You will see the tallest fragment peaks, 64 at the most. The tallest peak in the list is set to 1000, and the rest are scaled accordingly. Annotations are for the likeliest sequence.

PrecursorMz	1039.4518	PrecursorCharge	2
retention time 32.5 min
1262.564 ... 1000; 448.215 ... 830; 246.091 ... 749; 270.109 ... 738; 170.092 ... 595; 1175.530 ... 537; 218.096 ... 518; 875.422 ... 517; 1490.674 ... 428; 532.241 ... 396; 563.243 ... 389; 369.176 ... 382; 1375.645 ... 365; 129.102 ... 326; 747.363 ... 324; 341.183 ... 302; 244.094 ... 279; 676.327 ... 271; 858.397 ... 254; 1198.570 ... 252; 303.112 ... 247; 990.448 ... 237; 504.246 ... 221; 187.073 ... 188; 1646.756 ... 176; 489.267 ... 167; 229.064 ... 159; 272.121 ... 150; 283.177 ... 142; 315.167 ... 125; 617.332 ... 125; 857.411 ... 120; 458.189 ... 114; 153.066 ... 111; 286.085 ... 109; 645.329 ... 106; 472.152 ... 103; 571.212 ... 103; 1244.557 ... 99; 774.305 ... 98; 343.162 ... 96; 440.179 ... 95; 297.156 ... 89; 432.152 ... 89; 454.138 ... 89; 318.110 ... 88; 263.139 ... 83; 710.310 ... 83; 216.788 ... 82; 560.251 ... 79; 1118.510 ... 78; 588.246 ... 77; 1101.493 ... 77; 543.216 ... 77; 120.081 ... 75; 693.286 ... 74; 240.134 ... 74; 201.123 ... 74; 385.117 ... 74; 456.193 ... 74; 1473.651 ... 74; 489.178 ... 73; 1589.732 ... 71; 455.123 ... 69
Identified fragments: 187.073 (int. GE); 201.123 (int. LS); 218.096 (a2); 229.064 (b2-NH3); 244.094 (int. QD); 246.091 (b2); 286.085 (b3-NH3); 303.112 (b3); 318.110 (int. MGE); 343.162 (int. GEGV); 432.152 (b4); 448.215 (y4); 472.152 (b5-NH3); 489.178 (b5); 560.251 (a6); 563.243 (y5); 588.246 (b6); 676.327 (y6); 747.363 (y7); 857.411 (y8-H2O); 858.397 (y8-NH3); 875.422 (y8); 990.448 (y9); 1118.510 (y10); 1175.530 (y11); 1244.557 (y12-H2O); 1262.564 (y12); 1375.645 (y13); 1473.651 (y14-NH3); 1490.674 (y14); 1589.732 (y15); 1646.756 (y16)
Peptide: NMGEGVDLSGQDQALDRESG (90%)
Mods: none; Calculated mass: 2076.9018 Da; Mass error: -6.1 ppm; Share of listed intensity explained: 61%; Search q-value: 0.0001; Peptide ends: one end was not made by the enzyme

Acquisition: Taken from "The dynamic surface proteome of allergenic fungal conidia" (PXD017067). Live conidia washed in ammonium bicarbonate, shaved with trypsin for 5 min, filtered and dried; secreted proteins purified by C4 SPE and digested. Nano-RSLC C18 reversed-phase, Q Exactive Plus/HF, positive mode, Top10 DDA with HCD. Conditions of this sample: organism: Alternaria alternata; material: resting conidia. Proteolysis was carried out with trypsin.